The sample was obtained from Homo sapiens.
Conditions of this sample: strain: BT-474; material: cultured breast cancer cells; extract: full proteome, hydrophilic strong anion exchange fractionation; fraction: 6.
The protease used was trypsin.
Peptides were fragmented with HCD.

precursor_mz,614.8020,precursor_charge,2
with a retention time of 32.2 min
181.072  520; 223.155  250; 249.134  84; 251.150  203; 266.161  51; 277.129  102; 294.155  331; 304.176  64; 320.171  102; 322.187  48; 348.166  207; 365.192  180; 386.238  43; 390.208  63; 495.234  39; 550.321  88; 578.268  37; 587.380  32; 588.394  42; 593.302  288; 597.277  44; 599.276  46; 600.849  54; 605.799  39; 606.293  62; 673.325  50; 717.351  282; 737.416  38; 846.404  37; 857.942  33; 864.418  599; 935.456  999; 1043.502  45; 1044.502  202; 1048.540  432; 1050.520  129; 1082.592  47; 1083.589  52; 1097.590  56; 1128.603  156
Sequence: (carb)-HIAFTPESQR [90%]
Intensity explained: 59%; Backbone bonds with an ion: 5 of 9; Source protein: Serine/threonine-protein phosphatase 6 regulatory subunit 3 (PPP6R3, Q5H9R7); Residues: 627-636; Organism: Homo sapiens; Residues whose order the peaks leave open: T5-E7, S8-R10
Interpreted peaks: 181.072 b1 | 266.161 a2 | 294.155 b2 | 365.192 b3 | 390.208 y3 | 599.276 y5-NH3 | 605.799 precursor-H2O++ | 606.293 precursor-NH3++ | 717.351 y6 | 846.404 y7-H2O | 864.418 y7 | 935.456 y8 | 1048.540 y9